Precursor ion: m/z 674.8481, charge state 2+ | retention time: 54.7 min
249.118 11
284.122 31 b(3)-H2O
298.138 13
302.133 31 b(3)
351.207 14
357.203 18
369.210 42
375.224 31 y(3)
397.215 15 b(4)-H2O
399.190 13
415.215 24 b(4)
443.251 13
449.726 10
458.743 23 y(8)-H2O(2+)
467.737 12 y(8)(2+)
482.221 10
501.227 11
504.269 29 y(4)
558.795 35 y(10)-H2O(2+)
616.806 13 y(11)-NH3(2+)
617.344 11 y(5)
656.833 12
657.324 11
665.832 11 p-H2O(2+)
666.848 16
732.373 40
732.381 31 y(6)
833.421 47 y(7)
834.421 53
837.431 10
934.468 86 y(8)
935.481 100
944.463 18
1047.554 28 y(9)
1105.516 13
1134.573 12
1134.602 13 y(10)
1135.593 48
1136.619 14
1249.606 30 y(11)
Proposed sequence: VDSLTTDIEEVK
Confidence: secure, 99%
Mods: none
Elemental formula: C57H97N13O24
Theoretical neutral mass: 1347.6769 Da
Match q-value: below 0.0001
Species: Flavobacterium johnsoniae
Precursor neutral mass: 1347.682 Da

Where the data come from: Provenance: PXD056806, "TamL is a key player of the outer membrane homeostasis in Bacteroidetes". The sample was prepared from Flavobacterium johnsoniae. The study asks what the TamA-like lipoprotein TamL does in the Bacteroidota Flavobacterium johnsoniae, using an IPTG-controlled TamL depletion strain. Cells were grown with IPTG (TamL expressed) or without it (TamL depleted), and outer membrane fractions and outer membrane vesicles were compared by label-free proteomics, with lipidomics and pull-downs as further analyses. Recorded for this sample: medium: CYE medium. The peptides come from proteins digested with trypsin. The instrument was timsTOF Pro.